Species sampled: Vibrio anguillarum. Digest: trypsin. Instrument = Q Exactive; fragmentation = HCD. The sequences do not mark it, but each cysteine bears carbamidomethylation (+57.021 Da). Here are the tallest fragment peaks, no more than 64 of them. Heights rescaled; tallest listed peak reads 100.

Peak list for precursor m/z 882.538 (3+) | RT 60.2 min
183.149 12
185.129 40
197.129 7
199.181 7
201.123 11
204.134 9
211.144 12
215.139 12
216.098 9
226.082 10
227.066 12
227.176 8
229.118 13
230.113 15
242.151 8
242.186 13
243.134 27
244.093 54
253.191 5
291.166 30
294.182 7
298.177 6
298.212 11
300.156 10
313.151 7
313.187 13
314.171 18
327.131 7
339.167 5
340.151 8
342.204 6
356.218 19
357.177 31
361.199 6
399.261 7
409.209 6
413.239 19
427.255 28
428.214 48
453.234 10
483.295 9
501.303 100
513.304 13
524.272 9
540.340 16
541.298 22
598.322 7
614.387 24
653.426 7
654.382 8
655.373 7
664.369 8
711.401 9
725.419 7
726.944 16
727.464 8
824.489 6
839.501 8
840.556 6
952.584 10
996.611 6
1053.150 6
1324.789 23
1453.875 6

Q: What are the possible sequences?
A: {"AIQDILALEIIKPTNTALLLPLSGK": "99%"}

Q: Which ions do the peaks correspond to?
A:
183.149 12 internal LP-28
185.129 40 b2
197.129 7 ?
199.181 7 internal IL-28
201.123 11 internal LS
204.134 9 y2
211.144 12 internal LP
215.139 12 internal LE-28
216.098 9 internal TN
226.082 10 ?
227.066 12 ?
227.176 8 internal IL
229.118 13 internal DI
230.113 15 ?
242.151 8 y5-18^2
242.186 13 internal IK
243.134 27 internal LE
244.093 54 internal QD
253.191 5 ?
291.166 30 y3
294.182 7 ?
298.177 6 internal PLS
298.212 11 internal ILA
300.156 10 ?
313.151 7 internal PTN
313.187 13 b3
314.171 18 internal ALE
327.131 7 ?
339.167 5 ?
340.151 8 ?
342.204 6 internal DIL
356.218 19 internal LEI
357.177 31 internal IQD
361.199 6 ?
399.261 7 internal TALL
409.209 6 ?
413.239 19 internal DILA
427.255 28 internal LALE
428.214 48 b4
453.234 10 ?
483.295 9 y5-18
501.303 100 y5
513.304 13 a5
524.272 9 b5-17
540.340 16 ?
541.298 22 b5
598.322 7 internal PTNTAL
614.387 24 y6
653.426 7 ?
654.382 8 b6
655.373 7 ?
664.369 8 ?
711.401 9 ?
725.419 7 b7
726.944 16 y14^2
727.464 8 ?
824.489 6 ?
839.501 8 ?
840.556 6 y8
952.584 10 y18-17^2
996.611 6 y19^2
1053.150 6 y20^2
1324.789 23 y13
1453.875 6 ?

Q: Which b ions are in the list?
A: b2, b3, b4, b5, b6 and b7.

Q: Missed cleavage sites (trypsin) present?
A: It has none.

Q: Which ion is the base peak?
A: The annotation at m/z 501.303 is y5, which stands for the last 5 residues (PLSGK), charge 1+.